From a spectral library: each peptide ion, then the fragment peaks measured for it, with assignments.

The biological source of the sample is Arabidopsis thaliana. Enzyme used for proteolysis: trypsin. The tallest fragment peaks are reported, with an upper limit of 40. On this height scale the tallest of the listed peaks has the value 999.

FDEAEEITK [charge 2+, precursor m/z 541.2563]
147.1131 107 y1
156.0773 91
163.1703 45
187.1444 439 int(IT-CO)
188.6511 54
191.1185 70
215.1400 73 int(IT)
217.0975 222
235.1087 608 a2
245.0783 110 int(DE)
248.1610 225 y2
249.1224 132
263.1024 529 b2
275.1693 60
277.1184 101
312.1207 83 int(EAE-H2O)
316.1140 105 int(DEA)
330.1312 144 int(EAE)
361.2429 83 y3
392.1457 107 b3
427.2065 133
459.1675 86
495.6527 92
530.3050 92
574.1998 123
619.3282 203 y5
655.3038 119
659.3535 174
665.3629 98
690.3688 459 y6
721.2627 102 b6
742.3905 230
801.4058 197 y7-H2O
806.3873 170
819.4088 920 y7
867.4195 349
934.4307 999 y8
Probability: 99%